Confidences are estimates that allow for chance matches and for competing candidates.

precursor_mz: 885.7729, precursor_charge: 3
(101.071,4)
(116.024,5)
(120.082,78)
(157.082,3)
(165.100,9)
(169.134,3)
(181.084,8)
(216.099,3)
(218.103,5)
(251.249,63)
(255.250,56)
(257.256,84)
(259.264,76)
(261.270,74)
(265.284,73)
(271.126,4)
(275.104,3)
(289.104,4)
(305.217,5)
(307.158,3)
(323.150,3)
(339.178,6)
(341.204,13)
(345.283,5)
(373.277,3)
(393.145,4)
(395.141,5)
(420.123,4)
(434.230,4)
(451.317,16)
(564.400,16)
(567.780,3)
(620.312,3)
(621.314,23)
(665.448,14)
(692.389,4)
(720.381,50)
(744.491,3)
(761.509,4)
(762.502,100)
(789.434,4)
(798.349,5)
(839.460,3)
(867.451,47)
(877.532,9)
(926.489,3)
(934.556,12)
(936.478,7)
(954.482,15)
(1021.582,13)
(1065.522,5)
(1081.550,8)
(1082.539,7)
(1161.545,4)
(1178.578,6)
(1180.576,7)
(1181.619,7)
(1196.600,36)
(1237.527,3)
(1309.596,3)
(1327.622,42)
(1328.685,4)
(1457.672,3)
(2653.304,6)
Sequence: [TMTpro]-SNDVFSQNMFC[Carbamidomethyl]SGDPTLK[TMTpro] (firm)
Modified residues: a TMTpro tag on the N-terminus, carbamidomethylation on C11 and a TMTpro tag on K18
Error: +0.1 ppm
Cleavages seen: 14 of 17
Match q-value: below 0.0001
Source protein: Complement C1r subcomponent (C1r, G3GUR1)
Location: 629-646
Species: Cricetulus griseus
Measured neutral mass: 2654.297 Da
Order taken from the database: S1-D3, N8-M9
Interpreted peaks: {"y1": 451.317, "y2": 564.400, "y3": 665.448, "y4": 762.502, "y5": 877.532, "y6": 934.556, "y7": 1021.582, "y8": 1181.619, "y9": 1328.685, "b3": 621.314, "b4": 720.381, "b5": 867.451, "b6": 954.482, "b7": 1082.539, "b9": 1327.622, "y4-H2O": 744.491, "b6-H2O": 936.478, "b7-NH3": 1065.522, "b8-H2O": 1178.578, "b9-H2O": 1309.596, "b10-NH3": 1457.672, "a4": 692.389, "a5": 839.460, "a6": 926.489, "internal SQ": 216.099, "immonium Q": 101.071, "immonium F": 120.082}

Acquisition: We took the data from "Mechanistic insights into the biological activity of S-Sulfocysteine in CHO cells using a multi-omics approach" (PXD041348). Biological source: Cricetulus griseus. The sample was digested using trypsin. Instrument: timsTOF Pro.